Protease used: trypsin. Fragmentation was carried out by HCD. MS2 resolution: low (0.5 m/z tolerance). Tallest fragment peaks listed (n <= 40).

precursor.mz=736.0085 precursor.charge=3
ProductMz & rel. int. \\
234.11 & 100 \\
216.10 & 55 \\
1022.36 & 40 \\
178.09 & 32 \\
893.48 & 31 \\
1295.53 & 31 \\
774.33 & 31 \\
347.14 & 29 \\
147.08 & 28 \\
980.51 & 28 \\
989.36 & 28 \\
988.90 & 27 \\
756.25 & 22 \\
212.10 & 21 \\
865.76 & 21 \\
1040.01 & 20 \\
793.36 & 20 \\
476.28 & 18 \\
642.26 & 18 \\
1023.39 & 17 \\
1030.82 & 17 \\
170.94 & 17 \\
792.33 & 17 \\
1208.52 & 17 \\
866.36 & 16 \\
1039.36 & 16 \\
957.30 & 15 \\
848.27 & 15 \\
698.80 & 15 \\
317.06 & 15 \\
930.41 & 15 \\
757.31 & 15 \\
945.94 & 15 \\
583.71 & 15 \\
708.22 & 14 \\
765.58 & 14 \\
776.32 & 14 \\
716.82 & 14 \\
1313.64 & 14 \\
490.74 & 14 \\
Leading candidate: KTSQLTDHSE[+57.0215]ETNSDELSK
Match probability: 40%
Also possible: KTSQLTDHSEE[+57.0215]TNSDELSK [20%]; KTSQLTDH[+57.0215]SEETNSDELSK [15%]
Measured neutral mass: 2205.004 Da
Peak identities under the best match: y1 = 147.08, y2 = 234.11, y3 = 347.14, y4 = 476.28, y7 = 792.33, y8 = 893.48, y9 = 1022.36, y10 = 1208.52, y11 = 1295.53, y12++ = 716.82, y17++ = 989.36, y18++ = 1039.36, b3 = 317.06, b11 = 1313.64, b15++ = 865.76, b16++ = 930.41, y2-H2O = 216.10, b2-H2O = 212.10, b6-NH3 = 642.26, b9-H2O++ = 490.74, b10-H2O++ = 583.71, b12-H2O++ = 698.80, b7 or y13++ = 774.33, y9 13C = 1023.39